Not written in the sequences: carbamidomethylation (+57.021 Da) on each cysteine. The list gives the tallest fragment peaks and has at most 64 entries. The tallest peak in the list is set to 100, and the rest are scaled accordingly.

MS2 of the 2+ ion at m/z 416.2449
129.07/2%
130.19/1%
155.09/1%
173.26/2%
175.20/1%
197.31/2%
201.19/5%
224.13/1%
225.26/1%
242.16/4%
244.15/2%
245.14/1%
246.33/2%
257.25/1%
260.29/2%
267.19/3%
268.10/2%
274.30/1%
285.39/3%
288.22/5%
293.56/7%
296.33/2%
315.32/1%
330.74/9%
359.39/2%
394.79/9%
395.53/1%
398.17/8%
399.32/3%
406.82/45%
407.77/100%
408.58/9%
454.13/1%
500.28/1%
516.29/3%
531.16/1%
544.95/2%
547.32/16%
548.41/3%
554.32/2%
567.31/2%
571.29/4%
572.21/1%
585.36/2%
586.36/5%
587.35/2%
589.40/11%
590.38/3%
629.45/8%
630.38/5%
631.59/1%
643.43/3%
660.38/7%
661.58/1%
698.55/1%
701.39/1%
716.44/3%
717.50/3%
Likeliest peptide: [+42.0106]-SILSELK
Conf.: 65%
Other possibilities: [+42.0106]-SLLSELK (15%)
Mass alone cannot separate the I and L versions.
Neutral mass: 830.475 Da
Peak identities (best match): y2-H2O+ = 242.16 | p-H2O++ = 406.82 | b5-H2O+ = 554.32 | y5-H2O+ = 571.29 | y5+ = 589.40 | y5+ M+1 = 590.38

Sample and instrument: Species sampled: Mus musculus. Recorded for this sample: strain: 4T1; material: extracellular vesicles; treatment: paclitaxel; time: 72 h; medium: EV-depleted medium with 5% FBS. Spectra were acquired on LTQ Orbitrap Elite. Fragment tolerance: 0.5 m/z.